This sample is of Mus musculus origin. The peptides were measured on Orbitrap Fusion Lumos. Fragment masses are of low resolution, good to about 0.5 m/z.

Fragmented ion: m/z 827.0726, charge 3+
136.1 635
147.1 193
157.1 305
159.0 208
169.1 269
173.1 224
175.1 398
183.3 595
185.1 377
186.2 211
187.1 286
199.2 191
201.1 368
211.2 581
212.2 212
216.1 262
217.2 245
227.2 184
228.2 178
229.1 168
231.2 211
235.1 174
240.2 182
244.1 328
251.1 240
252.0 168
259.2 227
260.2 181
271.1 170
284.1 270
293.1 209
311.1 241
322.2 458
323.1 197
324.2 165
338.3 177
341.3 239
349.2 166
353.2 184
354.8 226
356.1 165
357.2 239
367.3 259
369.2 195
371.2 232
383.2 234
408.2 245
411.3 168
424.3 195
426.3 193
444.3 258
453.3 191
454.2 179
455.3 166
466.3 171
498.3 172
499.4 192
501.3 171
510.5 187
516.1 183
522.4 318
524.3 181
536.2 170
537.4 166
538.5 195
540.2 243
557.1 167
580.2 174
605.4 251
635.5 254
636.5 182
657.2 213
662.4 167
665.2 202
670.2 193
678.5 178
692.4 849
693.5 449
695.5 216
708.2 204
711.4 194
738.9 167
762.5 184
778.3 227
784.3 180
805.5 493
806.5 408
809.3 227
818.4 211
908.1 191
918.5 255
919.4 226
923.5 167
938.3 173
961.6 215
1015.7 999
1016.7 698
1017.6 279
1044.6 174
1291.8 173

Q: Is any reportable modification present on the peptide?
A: Yep: phosphorylation on S6.

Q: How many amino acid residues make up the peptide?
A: A total of 21 residues.

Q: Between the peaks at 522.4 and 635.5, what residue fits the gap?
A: The gap is 113.1, which matches leucine or isoleucine (L/I), residue mass 113.1.

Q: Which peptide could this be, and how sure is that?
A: IANDNS[+79.9663]LNHEYLPILGLAEFR, probability 0.98

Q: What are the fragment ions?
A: immonium Y at 136.1, a(2) or y(1)-H2O at 157.1, y(1) at 175.1, b(2) at 185.1, y(2) at 322.2, y(4) at 522.4, y(5) at 635.5, y(6) at 692.4, y(6) 13C at 693.5, y(7) at 805.5, y(8) at 918.5, b(9)-H3PO4 at 961.6, y(9) at 1015.7, y(9) 13C at 1016.7, y(11) at 1291.8